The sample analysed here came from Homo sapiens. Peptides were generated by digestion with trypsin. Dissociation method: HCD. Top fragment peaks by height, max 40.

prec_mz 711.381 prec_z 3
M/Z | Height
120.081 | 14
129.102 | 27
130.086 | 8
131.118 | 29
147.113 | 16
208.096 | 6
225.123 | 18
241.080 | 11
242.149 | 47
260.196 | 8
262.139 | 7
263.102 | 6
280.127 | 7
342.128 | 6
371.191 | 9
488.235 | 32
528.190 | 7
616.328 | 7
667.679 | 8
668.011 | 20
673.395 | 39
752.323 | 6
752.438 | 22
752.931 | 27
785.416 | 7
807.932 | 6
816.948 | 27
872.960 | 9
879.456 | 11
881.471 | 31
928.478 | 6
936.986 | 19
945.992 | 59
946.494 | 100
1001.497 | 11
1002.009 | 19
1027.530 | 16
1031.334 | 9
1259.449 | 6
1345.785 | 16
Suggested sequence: LQEEEGTPFTAIREASLLK (confidence 90%)
From protein: Cyclin-dependent kinase 14 (CDK14, O94921)
Location: 168-186
Precursor neutral mass: 2131.121 Da
Matched peaks:
ion	m/z
F immonium	120.081
y(1)-H2O	129.102
y(1)-NH3	130.086
y(1)	147.113
b(2)-NH3	225.123
b(2)	242.149
y(2)	260.196
b(3)	371.191
y(12)++	673.395
y(14)++	752.438
y(15)++	816.948
y(16)-NH3++	872.960
y(16)++	881.471
y(17)++	945.992
y(17)++ 13C	946.494
y(18)-NH3++	1001.497
y(12)	1345.785